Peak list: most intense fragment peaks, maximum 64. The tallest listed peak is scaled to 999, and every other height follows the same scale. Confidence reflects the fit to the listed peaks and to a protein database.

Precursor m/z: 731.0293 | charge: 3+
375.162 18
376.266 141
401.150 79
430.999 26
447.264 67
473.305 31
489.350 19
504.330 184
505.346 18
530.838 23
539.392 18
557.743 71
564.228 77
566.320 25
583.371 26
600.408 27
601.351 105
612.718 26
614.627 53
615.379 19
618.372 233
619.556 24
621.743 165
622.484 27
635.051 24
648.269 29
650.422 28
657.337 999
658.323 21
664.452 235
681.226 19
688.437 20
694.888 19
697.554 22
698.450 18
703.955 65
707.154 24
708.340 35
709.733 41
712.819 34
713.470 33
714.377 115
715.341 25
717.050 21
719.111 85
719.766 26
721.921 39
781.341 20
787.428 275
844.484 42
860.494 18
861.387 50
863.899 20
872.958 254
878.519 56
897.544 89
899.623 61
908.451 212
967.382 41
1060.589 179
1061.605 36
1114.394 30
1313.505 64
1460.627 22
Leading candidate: (+229.16)-FC(+57.02)EDWM(+15.99)QAFLNGAK(+229.16)
Conf.: almost certain, 99%
Modifications: a TMT 6/10/11-plex tag on the N-terminus, carbamidomethylation on C2, oxidation on M6 and a TMT 6/10/11-plex tag on K14 | Chemical formula: C93[13C]8H149N21[15N]2O27S2 | Precursor mass error: +0.8 ppm | Backbone bonds with an ion: 7 of 13 | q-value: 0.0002 | Species: Homo sapiens
Matched peaks:
376.266: y1
504.330: y3
601.351: y4-NH3
618.372: y4
648.269: b3-H2O
781.341: b4
878.519: y6
967.382: b5
1060.589: y8-NH3
1061.605: y8-NH3 isotope
1313.505: b8
1460.627: b9

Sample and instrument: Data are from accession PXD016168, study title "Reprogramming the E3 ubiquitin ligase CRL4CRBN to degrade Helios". organism=Homo sapiens. Sample conditions: run type: fraction series; strain: Jurkat; material: cells; health: T-cell acute lymphoblastic leukemia cell line; time: 4 hours; tmt channels: vehicle (DMSO) x3, ALV1 1 µM, ALV2 1 µM; fraction: 1. Proteolysis: trypsin. Instrument: Orbitrap Fusion Lumos (fragmentation by CID).